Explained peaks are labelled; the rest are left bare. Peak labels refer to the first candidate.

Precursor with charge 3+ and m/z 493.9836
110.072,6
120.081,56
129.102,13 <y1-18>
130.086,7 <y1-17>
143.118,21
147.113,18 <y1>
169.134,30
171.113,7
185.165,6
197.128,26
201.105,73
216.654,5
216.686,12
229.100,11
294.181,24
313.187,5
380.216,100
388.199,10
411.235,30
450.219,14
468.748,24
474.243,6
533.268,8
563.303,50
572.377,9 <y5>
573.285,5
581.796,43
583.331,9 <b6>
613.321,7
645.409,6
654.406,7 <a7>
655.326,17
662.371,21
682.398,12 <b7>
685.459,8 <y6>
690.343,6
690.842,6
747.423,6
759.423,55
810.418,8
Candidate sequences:
1. ARLQGGVLLAQILK (0.90)
Modified residues: none | Formula: C67H122N20O17 | Precursor mass error: -0.5 ppm | Explained intensity: 11% | Bond coverage: 5 of 13 | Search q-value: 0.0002 | Protein: Lysosomal acid phosphatase (Acp2, P24638)

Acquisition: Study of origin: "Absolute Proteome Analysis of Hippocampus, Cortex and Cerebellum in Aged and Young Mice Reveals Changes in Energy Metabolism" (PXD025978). The sample analysed here came from Mus musculus. Sample conditions: strain: C57BL/10J; extract: SDS lysate, MED FASP LysC and trypsin digest. Digestion: trypsin. Fragmentation by HCD; spectra measured on Q Exactive HF.